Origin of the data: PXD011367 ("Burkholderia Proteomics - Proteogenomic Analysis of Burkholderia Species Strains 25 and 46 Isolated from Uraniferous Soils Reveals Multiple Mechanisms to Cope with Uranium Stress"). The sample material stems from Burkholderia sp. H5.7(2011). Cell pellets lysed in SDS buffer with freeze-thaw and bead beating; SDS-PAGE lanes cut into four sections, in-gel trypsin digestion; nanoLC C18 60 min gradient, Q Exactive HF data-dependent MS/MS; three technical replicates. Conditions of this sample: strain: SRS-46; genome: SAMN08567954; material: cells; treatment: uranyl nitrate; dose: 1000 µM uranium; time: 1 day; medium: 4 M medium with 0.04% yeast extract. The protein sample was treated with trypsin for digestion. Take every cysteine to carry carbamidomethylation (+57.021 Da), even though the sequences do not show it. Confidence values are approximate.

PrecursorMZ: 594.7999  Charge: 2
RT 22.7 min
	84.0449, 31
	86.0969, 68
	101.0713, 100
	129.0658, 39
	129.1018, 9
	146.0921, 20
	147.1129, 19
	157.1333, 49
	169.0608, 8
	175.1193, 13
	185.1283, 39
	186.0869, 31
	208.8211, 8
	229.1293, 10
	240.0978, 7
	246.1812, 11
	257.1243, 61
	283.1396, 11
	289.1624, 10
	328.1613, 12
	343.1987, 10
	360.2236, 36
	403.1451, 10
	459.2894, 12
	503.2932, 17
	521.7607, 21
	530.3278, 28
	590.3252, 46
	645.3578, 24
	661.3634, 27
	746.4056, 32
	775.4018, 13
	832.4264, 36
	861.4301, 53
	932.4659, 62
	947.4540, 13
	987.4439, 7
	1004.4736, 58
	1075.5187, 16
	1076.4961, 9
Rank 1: LAGDGNASTINR, high, 99%
Molecular formula: C47H81N17O19
Monoisotopic mass: 1187.5895 Da
Mass error: -3.5 ppm
Intensity explained: 38%
Bonds covered: 10 of 11
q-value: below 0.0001
Residues the ladder does not order: T9-I10
Peak identities:
* 86.10 = L/I immonium
* 1004.47 = y10+
* 157.13 = a2+
* 590.33 = y5+
* 185.13 = b2+
* 832.43 = y8+
* 661.36 = y6+
* 503.29 = y4+
* 1075.52 = y11+
* 775.40 = y7+
* 175.12 = y1+
* 947.45 = y9+
* 289.16 = y2+
* 987.44 = y10-NH3+